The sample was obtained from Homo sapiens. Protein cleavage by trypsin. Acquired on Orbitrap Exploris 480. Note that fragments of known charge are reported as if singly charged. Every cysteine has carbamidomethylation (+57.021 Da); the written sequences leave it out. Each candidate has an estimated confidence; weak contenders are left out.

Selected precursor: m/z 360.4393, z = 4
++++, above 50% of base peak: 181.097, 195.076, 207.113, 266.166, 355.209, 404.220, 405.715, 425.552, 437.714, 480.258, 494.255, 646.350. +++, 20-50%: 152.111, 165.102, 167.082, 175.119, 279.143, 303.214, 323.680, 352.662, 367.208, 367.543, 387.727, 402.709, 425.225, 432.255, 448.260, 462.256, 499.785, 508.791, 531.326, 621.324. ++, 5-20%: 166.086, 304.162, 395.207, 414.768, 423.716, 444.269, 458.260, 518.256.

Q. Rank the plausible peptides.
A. FQM(ox)ELKDVERK [0.99]

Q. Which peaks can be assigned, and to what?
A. y4++ = 266.166; y5 = 646.350; y3 = 432.255; y8-H2O++ = 499.785; y6++ = 387.727; y4 = 531.326; y8++ = 508.791; y2++ = 152.111; y5++ = 323.680; y2 = 303.214; y7++ = 444.269

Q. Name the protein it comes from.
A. DNA repair protein RAD50 (RAD50, Q92878), residues 798 to 808.

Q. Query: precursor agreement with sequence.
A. By calculation the m/z is 360.4394, which means an error of -0.4 ppm.